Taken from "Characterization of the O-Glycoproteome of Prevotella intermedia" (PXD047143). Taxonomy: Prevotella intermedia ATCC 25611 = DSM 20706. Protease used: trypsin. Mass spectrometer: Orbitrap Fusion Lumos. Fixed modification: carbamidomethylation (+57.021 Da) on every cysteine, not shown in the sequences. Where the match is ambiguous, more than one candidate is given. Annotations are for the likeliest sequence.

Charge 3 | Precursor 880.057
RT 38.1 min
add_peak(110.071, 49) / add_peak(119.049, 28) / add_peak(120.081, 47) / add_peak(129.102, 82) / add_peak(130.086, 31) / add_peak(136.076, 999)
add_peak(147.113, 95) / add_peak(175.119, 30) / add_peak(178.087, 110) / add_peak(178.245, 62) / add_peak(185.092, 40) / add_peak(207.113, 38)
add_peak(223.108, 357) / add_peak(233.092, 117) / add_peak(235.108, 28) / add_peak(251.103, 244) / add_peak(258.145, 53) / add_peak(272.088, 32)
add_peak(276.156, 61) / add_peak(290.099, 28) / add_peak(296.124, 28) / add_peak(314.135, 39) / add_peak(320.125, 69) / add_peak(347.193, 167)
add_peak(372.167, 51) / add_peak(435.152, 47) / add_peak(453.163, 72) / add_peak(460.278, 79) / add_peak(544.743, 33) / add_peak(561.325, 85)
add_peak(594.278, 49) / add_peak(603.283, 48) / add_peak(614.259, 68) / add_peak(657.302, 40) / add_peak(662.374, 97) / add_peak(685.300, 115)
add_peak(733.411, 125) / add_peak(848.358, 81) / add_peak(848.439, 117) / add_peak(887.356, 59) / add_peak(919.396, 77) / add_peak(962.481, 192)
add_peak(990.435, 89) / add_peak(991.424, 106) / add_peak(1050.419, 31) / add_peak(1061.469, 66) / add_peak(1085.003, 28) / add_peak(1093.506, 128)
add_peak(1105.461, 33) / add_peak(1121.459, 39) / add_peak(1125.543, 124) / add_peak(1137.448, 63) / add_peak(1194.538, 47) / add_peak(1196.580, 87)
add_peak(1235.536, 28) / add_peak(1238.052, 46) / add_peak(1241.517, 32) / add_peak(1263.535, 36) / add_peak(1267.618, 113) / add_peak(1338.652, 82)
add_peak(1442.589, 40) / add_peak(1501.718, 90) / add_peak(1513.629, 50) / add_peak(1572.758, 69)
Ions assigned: none made
Possible sequences: unassigned
Observed mass: 2637.149 Da